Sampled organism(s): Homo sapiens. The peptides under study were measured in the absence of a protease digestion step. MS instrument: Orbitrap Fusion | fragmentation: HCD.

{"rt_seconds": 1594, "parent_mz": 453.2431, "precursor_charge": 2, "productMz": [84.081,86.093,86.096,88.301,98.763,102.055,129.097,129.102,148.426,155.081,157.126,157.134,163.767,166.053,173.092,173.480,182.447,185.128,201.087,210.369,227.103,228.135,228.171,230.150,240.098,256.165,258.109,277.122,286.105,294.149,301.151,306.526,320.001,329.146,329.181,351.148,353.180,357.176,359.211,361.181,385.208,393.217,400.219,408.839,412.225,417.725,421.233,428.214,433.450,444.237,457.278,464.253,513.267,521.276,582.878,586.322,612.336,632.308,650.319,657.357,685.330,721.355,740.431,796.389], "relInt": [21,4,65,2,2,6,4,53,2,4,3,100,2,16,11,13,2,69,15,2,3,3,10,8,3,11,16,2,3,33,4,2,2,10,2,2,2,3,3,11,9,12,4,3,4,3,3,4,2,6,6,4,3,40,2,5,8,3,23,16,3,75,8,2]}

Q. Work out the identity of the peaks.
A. y1 at 166.053 | y2 at 294.149 | y3 at 393.217 | y4 at 464.253 | y5 at 521.276 | y6 at 650.319 | y7 at 721.355 | y7++ at 361.181 | y8++ at 417.725 | b2 at 185.128 | b3 at 256.165 | b4 at 385.208 | b6 at 513.267 | b7 at 612.336 | b8 at 740.431 | y2-CH4SO at 230.150 | y2-NH3 at 277.122 | y5-CH4SO at 457.278 | y6-CH4SO at 586.322 | y6-H2O at 632.308 | y7-CH4SO at 657.357 | y7-CH4SO++ at 329.181 | a2 at 157.134 | a3 at 228.171 | precursor-H2O++ at 444.237 | int(AE-CO) at 173.092 | int(AE) at 201.087 | int(GAV) at 228.135 | int(AEG-H2O) at 240.098 | int(AEG) at 258.109 | int(AEGA) at 329.146 | int(EGAV) at 357.176 | imm(K-NH3) at 84.081 | imm(L/I) at 86.096 | imm(E) at 102.055

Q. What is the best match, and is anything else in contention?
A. ALAEGAVKM[+15.9949] - 0.99

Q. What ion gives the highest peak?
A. m/z 157.134 corresponds to a2, i.e. the first 2 residues (AL), charge 1+, minus CO.